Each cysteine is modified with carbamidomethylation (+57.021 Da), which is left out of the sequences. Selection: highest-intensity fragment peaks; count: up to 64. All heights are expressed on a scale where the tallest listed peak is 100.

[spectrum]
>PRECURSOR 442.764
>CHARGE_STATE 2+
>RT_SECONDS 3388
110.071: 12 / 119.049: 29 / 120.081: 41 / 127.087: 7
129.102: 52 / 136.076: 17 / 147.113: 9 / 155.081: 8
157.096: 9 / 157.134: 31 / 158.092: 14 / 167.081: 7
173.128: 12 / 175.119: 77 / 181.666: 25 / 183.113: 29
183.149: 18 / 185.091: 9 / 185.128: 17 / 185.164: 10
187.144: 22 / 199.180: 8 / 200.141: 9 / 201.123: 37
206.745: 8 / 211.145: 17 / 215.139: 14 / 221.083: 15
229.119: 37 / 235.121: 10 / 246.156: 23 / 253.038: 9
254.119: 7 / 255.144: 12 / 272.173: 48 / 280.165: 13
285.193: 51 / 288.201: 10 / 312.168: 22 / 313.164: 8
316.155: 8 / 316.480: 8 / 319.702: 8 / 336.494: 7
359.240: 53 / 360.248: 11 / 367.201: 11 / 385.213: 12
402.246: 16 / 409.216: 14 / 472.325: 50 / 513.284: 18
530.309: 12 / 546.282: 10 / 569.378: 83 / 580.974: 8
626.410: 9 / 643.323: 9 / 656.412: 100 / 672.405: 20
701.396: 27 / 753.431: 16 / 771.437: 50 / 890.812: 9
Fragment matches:
SP-CO internal 157.096
IA-CO internal 157.134
y1-NH3 158.092
SP-H2O internal 167.081
y1 175.119
PI-CO internal 183.149
SP internal 185.091
IA internal 185.128
a2 201.123
PI internal 211.145
b2 229.119
y2 246.156
y5++ 285.193
b3 316.155
y6-H2O++ 319.702
y3 359.240
y4 472.325
y5 569.378
y6 656.412
y7-H2O 753.431
y7 771.437
First choice: LDSPIIAR (almost certain, 99%)
Modifications: none; Calculated monoisotopic mass: 883.5127 Da; Share of listed intensity explained: 52%; From protein: HTH-type transcriptional regulator LysG (lysG, P9WMF5); Species: Mycobacterium tuberculosis; Neutral mass: 883.513 Da; Residues whose order the peaks leave open: none

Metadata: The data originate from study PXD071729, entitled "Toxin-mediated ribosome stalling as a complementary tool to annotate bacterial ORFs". The origin of the sample is Mycobacterium tuberculosis H37Rv. The protease here was trypsin. Recorded on Orbitrap Eclipse.